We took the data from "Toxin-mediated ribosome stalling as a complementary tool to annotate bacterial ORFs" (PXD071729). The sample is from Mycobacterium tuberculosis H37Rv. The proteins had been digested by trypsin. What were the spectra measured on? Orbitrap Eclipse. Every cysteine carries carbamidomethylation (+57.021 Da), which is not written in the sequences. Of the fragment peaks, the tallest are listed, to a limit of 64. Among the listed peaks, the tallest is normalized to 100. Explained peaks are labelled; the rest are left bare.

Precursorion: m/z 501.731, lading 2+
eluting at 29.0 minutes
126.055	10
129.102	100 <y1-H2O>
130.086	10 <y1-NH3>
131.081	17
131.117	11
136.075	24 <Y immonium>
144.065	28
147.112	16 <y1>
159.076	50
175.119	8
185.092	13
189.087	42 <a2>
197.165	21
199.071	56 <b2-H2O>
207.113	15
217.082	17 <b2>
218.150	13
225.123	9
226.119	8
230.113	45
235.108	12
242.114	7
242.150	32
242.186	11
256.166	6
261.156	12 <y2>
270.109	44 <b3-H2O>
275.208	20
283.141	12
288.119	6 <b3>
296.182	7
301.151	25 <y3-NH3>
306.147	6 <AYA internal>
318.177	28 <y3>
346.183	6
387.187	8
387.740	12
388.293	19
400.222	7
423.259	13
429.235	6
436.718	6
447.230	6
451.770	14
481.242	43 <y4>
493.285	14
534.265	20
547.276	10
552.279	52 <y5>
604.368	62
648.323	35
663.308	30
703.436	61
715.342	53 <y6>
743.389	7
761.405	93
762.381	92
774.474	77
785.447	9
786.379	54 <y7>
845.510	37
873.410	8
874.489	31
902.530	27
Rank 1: DTAYAYGNK (prob. 0.99)
Elemental formula: C44H63N11O16
Theoretical neutral mass: 1001.4454 Da
Matched intensity: 36%
From protein: Elongation factor 4 (lepA, P9WK97)
Protein's organism: Mycobacterium tuberculosis
Order taken from the database: D1-T2
Another precursor seems to contribute: TGAAVTDIKK [z=2] - b2 159.076, b3 230.113, y2 275.208, y3 388.293, b5 400.222, y5 604.368, y6 703.436, y7 774.474, y8 845.510, y9 902.530